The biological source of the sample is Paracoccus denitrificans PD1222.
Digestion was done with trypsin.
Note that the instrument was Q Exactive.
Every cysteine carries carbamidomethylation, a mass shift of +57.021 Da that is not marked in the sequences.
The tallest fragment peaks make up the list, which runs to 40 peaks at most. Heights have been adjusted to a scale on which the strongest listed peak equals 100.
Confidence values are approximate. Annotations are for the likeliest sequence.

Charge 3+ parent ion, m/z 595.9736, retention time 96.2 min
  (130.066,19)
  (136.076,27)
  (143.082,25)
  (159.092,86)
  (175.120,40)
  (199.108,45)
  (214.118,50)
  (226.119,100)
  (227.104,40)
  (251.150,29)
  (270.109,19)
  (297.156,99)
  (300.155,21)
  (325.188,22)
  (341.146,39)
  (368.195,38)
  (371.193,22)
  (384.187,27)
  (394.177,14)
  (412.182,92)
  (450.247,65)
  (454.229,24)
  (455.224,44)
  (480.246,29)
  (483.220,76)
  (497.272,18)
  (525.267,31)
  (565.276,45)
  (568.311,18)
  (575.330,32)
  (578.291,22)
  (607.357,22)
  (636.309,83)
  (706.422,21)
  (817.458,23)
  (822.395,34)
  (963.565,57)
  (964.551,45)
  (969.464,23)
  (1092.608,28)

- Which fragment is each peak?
  - immonium W, 159.092
- y1+, 175.120
- b2+, 251.150
- PVQ internal, 325.188
- QIE internal, 371.193
- y4+, 450.247
- y12+++, 480.246
- y5+, 565.276
- b5+, 575.330
- y6+, 636.309
- b7+, 817.458
- y7+, 822.395
- y8+, 969.464

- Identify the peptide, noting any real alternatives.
  IHPVQIEFWADGAFR
Match probability: 99%